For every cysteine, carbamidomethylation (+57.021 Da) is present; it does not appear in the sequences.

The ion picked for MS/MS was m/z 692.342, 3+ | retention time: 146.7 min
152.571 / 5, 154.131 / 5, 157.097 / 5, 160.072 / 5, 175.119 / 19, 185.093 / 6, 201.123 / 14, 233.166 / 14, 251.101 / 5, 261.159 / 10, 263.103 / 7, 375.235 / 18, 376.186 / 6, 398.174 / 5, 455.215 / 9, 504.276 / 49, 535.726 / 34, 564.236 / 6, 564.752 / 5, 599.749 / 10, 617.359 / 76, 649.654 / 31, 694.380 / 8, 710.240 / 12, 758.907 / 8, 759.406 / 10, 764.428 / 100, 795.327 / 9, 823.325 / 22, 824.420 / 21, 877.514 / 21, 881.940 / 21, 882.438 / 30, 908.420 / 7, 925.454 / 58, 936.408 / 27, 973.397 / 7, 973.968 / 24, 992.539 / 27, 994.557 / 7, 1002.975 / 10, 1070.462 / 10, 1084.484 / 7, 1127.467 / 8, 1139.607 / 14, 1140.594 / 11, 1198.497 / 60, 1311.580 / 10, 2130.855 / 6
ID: AGPSDMELLFDIFLETVR with a sodium ion in place of a proton (+21.982 Da) (unlocalised)
Posterior probability: 90%
Ions assigned: 157.10 -> PS-CO internal, 175.12 -> y1, 185.09 -> PS internal, 201.12 -> TV internal, 233.17 -> LF-CO internal, 261.16 -> LF internal, 263.10 -> FD internal, 375.24 -> y3, 376.19 -> LFD internal, 504.28 -> y4, 617.36 -> y5, 649.65 -> y16+++, 710.24 -> b7, 758.91 -> y12++, 759.41 -> y12++ 13C, 764.43 -> y6, 795.33 -> a8, 823.33 -> b8, 824.42 -> y13++, 877.51 -> y7, 881.94 -> y14++, 882.44 -> y14++ 13C, 925.45 -> y15++, 936.41 -> b9, 973.97 -> y16++, 992.54 -> y8, 1139.61 -> y9, 1198.50 -> b11, 1311.58 -> b12

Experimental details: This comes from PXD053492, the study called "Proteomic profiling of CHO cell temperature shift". Sample species: Cricetulus griseus. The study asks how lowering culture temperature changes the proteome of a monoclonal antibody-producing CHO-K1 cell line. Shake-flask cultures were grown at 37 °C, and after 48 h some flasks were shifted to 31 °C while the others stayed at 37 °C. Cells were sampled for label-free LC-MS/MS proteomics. Experimental condition: strain: CHO-K1 (monoclonal antibody producing); material: cells; medium: SFM-II; treatment: 37 °C (no shift). Peptides were produced with trypsin as the protease. MS instrument: Orbitrap Eclipse | fragmentation: HCD.